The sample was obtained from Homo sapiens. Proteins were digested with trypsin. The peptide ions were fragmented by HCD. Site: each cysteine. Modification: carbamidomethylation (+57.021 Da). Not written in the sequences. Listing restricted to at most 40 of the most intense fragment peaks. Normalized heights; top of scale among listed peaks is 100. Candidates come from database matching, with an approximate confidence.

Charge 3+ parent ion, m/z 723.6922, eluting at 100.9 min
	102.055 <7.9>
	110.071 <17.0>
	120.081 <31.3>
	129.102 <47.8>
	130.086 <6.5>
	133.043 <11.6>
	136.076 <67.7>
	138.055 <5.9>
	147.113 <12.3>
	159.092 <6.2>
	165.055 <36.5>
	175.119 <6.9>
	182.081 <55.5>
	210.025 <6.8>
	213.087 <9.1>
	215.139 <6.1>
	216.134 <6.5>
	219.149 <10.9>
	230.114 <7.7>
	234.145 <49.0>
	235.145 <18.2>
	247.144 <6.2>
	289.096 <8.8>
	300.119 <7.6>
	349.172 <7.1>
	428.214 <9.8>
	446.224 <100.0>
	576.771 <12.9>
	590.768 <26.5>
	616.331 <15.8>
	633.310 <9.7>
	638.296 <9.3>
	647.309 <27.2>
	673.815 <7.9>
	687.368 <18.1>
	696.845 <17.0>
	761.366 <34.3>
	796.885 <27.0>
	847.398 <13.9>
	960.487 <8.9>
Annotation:
147.113 y1 +K
234.145 y2 +S
349.172 y3 +D
446.224 y4 +P
616.331 y6 +GI
687.368 y7 +A
847.398 y8 +C
960.487 y9 +L
129.102 y1-H2O
130.086 y1-NH3
216.134 y2-H2O
428.214 y4-H2O
235.145 a2
213.087 PD internal
289.096 CAG internal
300.119 PDS internal
102.055 Imm-E
133.043 Imm-C(cam)
136.076 Imm-Y
Top hit: VYKDLLENSM(ox)LCAGIPDSK [fairly high]
PTMs: oxidation on M10 | Elemental formula: C93H153N23O32S2 | Monoisotopic mass: 2168.0493 Da | Matched intensity: 54% | Bonds covered: 8 of 18 | From protein: Kallikrein-7 (KLK7, P49862) | Position in protein: 179-197 | Organism: Homo sapiens | Measured neutral mass: 2168.055 Da | Stretches of unproven order: V1-M10, G14-I15